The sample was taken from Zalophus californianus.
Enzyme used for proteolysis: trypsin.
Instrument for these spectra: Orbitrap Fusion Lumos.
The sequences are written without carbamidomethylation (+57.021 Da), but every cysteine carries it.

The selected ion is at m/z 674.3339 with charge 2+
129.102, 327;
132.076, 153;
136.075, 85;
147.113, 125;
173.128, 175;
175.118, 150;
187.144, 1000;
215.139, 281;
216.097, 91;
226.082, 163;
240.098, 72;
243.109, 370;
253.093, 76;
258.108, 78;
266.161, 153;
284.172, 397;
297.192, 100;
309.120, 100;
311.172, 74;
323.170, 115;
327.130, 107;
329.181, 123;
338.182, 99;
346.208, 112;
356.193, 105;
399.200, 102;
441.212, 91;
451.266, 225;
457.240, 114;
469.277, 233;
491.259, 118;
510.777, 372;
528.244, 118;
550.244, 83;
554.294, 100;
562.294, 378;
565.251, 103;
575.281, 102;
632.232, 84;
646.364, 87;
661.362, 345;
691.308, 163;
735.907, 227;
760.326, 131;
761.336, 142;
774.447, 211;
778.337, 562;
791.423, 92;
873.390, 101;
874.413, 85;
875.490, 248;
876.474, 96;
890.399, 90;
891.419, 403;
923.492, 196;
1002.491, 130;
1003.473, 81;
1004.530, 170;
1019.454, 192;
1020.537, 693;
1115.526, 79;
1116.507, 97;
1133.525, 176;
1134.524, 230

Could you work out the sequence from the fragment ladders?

Precursor at m/z 674.3339 and 2+, hence neutral mass 1346.653 Da.

y ladder (C-terminus first), start = water + proton (19.018):
y1 147.113: +128.095 = K
y2 284.172: +137.059 = H
y3 399.200: +115.028 = D
y4 528.244: +129.044 = E
y5 691.308: +163.064 = Y
y6 778.337: +87.029 = S
y7 891.419: +113.082 = L/I
y9 1133.525: +242.106 = a gap (could be N + Q, in either order)
Gap between the last y ion and the whole peptide (MH+): 214.14 = a gap (could be L/I + T, in either order)

b series, reading in from the N-terminus, initial value a proton (1.007):
b2 215.139: +214.132 = a gap (could be L/I + T, in either order)
b3 329.181: +114.042 = N
b4 457.240: +128.059 = Q

That gives {214.132}NQLSYEDHK; these steps do not settle the rest. Read L as L or I.

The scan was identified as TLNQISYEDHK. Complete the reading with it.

TL accounts for the 214.132 gap (calc. 214.132).
Calculated mass 1346.647 Da; observed 1346.653 Da.

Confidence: secure, 99%
Interpreted peaks: y1 = 147.113 | y2 = 284.172 | y3 = 399.200 | y4 = 528.244 | y5 = 691.308 | y6 = 778.337 | y7 = 891.419 | y9 = 1133.525 | b2 = 215.139 | b3 = 329.181 | b4 = 457.240 | y1-H2O = 129.102 | y2-H2O = 266.161 | y6-H2O = 760.326 | y9-NH3 = 1116.507 | b3-H2O = 311.172 | a2 = 187.144 | LNQ internal = 356.193 | LNQI internal = 469.277 | Y immonium = 136.075 | y9 iso1 = 1134.524